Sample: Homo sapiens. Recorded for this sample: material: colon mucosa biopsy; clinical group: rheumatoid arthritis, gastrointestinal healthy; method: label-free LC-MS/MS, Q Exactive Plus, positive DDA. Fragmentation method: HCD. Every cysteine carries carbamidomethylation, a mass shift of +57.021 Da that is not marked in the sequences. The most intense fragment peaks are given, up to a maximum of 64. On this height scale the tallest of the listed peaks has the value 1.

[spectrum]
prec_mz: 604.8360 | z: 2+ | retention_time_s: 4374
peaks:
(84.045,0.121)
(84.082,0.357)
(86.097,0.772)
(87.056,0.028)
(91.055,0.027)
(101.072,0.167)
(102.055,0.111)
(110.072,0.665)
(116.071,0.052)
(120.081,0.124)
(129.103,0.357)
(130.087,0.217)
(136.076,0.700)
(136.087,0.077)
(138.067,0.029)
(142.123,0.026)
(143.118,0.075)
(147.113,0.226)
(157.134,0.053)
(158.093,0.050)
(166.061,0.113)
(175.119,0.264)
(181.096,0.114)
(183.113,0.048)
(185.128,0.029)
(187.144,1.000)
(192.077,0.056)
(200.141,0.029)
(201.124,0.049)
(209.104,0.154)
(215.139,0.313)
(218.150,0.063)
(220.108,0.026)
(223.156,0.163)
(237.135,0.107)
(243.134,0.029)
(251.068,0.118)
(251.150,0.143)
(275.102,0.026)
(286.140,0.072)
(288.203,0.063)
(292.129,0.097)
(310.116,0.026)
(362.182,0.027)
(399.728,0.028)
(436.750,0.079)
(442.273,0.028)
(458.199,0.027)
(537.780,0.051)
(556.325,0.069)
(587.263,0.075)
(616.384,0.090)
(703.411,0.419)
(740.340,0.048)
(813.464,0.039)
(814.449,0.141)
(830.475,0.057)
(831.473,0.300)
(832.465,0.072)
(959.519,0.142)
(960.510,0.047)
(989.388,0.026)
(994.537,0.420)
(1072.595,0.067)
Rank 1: TLYQSNTILR, probability 99%
PTMs: none
Calculated mass: 1207.6561 Da
Precursor mass error: +1.1 ppm
Matched intensity: 52%
Cleavages seen: 6 of 9
Source protein: Glutathione S-transferase P (GSTP1, P09211)
Position in protein: 62-71
Taxon: Homo sapiens
Assignments: 84.045 = immonium Q-NH3 | 86.097 = immonium L/I | 87.056 = immonium N | 101.072 = immonium Q | 136.076 = immonium Y | 158.093 = y1-NH3+ | 175.119 = y1+ | 187.144 = a2+ | 215.139 = b2+ | 288.203 = y2+ | 292.129 = int. YQ | 616.384 = y5+ | 703.411 = y6+ | 813.464 = y7-H2O+ | 814.449 = y7-NH3+ | 831.473 = y7+ | 994.537 = y8+